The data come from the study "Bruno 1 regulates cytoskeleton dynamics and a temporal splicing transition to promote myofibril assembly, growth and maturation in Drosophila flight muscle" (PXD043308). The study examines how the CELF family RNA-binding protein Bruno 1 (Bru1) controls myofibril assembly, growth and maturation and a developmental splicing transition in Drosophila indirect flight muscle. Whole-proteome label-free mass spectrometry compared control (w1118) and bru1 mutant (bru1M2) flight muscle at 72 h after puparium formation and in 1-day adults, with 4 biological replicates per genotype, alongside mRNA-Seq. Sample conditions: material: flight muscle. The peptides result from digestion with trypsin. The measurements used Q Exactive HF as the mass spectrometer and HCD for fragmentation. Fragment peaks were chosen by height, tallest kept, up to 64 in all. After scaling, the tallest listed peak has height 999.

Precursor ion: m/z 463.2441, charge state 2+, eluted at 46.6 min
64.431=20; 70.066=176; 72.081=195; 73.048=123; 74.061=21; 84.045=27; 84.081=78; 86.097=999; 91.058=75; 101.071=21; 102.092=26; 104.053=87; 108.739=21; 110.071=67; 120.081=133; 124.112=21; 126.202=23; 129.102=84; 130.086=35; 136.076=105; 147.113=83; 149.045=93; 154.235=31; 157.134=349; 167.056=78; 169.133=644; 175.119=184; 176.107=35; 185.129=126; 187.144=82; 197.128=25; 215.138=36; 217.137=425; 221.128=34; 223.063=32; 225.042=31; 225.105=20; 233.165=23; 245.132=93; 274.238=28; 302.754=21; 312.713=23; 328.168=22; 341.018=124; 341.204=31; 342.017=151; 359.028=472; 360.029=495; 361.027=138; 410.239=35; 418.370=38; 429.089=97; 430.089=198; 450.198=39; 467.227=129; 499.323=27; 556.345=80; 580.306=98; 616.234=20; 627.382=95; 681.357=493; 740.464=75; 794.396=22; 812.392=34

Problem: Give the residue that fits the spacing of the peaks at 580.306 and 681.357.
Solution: A gap of 101.051 fits threonine (T), residue mass 101.048.

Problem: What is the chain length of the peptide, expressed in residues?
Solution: Its length is 7 residues.

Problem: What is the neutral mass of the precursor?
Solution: 924.474 Da = 2 × (m/z − 1.00728).

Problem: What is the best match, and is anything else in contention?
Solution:
- LMTLYER (prob. 0.99)

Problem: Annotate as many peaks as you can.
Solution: 74.06 immonium T, 84.05 immonium E-H2O, 86.10 immonium L/I, 104.05 immonium M, 136.08 immonium Y, 175.12 y1, 217.14 a2, 245.13 b2, 328.17 b3-H2O, 450.20 y3-NH3, 467.23 y3, 580.31 y4, 681.36 y5, 794.40 y6-H2O, 812.39 y6

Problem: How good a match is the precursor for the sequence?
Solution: Compared with the calculated m/z (463.2442), the error amounts to -0.3 ppm.